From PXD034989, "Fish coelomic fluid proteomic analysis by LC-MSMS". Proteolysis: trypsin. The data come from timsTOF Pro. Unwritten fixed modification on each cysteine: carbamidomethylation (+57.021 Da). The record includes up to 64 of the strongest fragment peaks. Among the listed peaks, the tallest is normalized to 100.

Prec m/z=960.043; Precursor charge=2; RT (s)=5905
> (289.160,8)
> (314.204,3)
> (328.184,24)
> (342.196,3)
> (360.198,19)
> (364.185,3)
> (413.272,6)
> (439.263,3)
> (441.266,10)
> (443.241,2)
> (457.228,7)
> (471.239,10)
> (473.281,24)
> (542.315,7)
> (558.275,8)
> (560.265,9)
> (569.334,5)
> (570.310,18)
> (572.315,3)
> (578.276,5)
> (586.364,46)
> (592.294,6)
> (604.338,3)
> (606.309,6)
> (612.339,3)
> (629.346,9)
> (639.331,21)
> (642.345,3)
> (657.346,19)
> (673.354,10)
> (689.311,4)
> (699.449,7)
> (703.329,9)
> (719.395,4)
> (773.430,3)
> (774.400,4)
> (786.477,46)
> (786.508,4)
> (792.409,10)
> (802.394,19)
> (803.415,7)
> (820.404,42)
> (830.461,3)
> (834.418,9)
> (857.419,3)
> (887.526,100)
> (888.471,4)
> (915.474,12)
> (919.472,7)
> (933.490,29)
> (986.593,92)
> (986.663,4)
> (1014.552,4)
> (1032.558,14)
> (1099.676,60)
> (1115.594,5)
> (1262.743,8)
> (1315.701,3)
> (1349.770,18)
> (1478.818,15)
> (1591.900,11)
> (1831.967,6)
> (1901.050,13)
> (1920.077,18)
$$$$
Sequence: VDLLESYIVTSIIIANR
Conf.: 99%
Alternative assignments: none close
PTMs: none
Molecular formula: C87H147N21O27
Backbone bonds with an ion: 13 of 16
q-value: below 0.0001
Protein: Si:ch211-215k15.4 (LOC116036022, A0A8C9XYE3)
Location: 91-107
Observed mass: 1918.071 Da
Assigned peaks:
289.160	y2+
360.198	y3+
473.281	y4+
586.364	y5+
699.449	y6+
786.477	y7+
887.526	y8+
986.593	y9+
1099.676	y10+
1262.743	y11+
1349.770	y12+
1478.818	y13+
1591.900	y14+
328.184	b3+
441.266	b4+
570.310	b5+
657.346	b6+
820.404	b7+
933.490	b8+
1032.558	b9+
569.334	y5-NH3+
639.331	b6-H2O+
802.394	b7-H2O+
915.474	b8-H2O+
1014.552	b9-H2O+
1115.594	b10-H2O+
1315.701	b12-H2O+
413.272	a4+
542.315	a5+
629.346	a6+
792.409	a7+
314.204	internal-IVT
364.185	internal-SYI
471.239	internal-DLLE